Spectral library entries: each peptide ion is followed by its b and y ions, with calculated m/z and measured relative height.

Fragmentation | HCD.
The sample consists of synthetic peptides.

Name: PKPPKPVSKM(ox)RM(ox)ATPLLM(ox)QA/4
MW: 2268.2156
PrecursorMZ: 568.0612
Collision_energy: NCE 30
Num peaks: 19
218.11 33 y2
226.15 100 b2
274.68 3 b5++
323.21 12 b3
365.15 12 y3
372.74 1 b7++
470.60 1 b12+++
478.23 2 y4
527.96 5 b14+++
560.31 7 b15+++
598.00 55 b16+++
635.70 44 b17+++
682.03 1 y18+++
684.71 9 b18+++
688.37 1 y6
727.40 5 b19+++
791.43 3 b14++
896.50 26 b16++
953.04 10 b17++

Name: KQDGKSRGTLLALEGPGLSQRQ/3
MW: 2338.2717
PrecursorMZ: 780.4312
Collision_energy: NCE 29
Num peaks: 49
147.08 7 y1
257.16 6 b2
303.18 4 y2
372.19 11 b3
393.22 35 y7++
400.72 2 b7++
421.73 16 y8++
429.21 1 b4
431.24 6 y3
479.76 3 b9++
486.25 3 y9++
518.27 28 y4
536.30 14 b10++
542.79 4 y10++
557.30 3 b5
578.31 1 y11++
592.84 34 b11++
628.36 71 b12++
631.35 9 y5
634.85 1 y12++
684.90 56 b13++
688.37 17 y6
749.42 58 b14++
770.43 1 y15++
777.93 39 b15++
785.43 60 y7
826.46 3 b16++
842.45 100 y8
848.48 1 y16++
854.97 5 b17++
891.99 5 y17++
911.51 5 b18++
955.03 1 b19++
956.04 3 y18++
971.49 53 y9
984.55 22 y19++
1042.07 36 y20++
1071.59 3 b10
1084.57 23 y10
1097.11 4 b21++
1106.10 24 y21++
1155.61 17 y11
1184.67 5 b11
1255.71 9 b12
1268.70 4 y12
1368.80 4 b13
1381.78 1 y13
1497.84 8 b14
1554.86 6 b15

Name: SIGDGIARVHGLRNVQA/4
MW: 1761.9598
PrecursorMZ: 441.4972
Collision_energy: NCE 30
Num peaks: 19
201.12 51 b2
218.11 7 y2
258.14 4 b3
445.27 5 y12+++
447.75 7 y8++
464.27 23 y13+++
482.94 49 b14+++
502.61 29 y14+++
521.62 89 y15+++
559.32 5 y16+++
575.33 14 y10++
610.85 77 y11++
667.39 46 y12++
695.90 100 y13++
700.41 8 y6
723.90 10 b14++
753.42 14 y14++
757.43 32 y7
781.93 23 y15++

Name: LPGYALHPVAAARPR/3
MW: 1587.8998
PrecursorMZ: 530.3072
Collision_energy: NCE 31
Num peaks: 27
175.12 1 y1
211.14 6 b2
250.16 1 y4++
268.17 3 b3
272.17 2 y2
285.68 1 y5++
321.20 1 y6++
376.71 1 b7++
419.26 33 y8++
428.27 1 y3
431.23 2 b4
474.77 1 b9++
487.79 32 y9++
499.31 1 y4
502.27 7 b5
544.33 23 y10++
570.35 2 y5
579.85 37 y11++
615.35 1 b6
641.38 5 y6
661.38 25 y12++
689.89 100 y13++
738.42 40 y14++
740.45 2 y7
752.41 3 b7
837.51 13 y8
974.56 1 y9

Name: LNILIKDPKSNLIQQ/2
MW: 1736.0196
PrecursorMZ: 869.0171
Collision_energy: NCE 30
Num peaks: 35
147.08 11 y1
228.13 91 b2
275.14 33 y2
341.22 100 b3
388.22 7 y3
454.30 57 b4
501.30 1 y4
561.85 1 b10++
567.39 15 b5
585.83 1 y10++
618.87 1 b11++
642.37 1 y11++
675.41 5 b12++
695.48 2 b6
698.91 4 y12++
702.38 1 y6
731.95 4 b13++
755.45 6 y13++
795.98 22 b14++
810.51 44 b7
812.48 2 y14++
830.47 1 y7
907.56 1 b8
927.53 51 y8
1035.66 2 b9
1042.55 11 y9
1122.69 10 b10
1170.65 22 y10
1236.73 4 b11
1283.73 12 y11
1349.82 8 b12
1396.82 6 y12
1462.90 18 b13
1509.90 1 y13
1590.96 1 b14

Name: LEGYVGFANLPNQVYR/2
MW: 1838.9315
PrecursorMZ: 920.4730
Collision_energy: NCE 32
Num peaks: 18
175.12 22 y1
243.13 31 b2
300.16 37 b3
338.18 12 y2
437.25 8 y3
463.22 20 b4
562.29 8 b5
619.31 4 b6
776.40 100 y6
889.49 24 y7
951.46 7 b9
1003.53 41 y8
1064.54 5 b10
1074.57 39 y9
1221.64 21 y10
1278.66 78 y11
1377.73 26 y12
1597.81 5 y14

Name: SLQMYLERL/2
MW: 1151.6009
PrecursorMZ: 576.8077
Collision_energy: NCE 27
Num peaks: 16
132.10 3 y1
201.12 32 b2
288.20 11 y2
329.18 32 b3
347.20 7 y5++
417.25 26 y3
460.22 7 b4
476.75 13 y7++
511.26 2 b8++
530.33 38 y4
533.29 1 y8++
623.29 2 b5
693.39 74 y5
824.43 100 y6
952.49 75 y7
1021.51 1 b8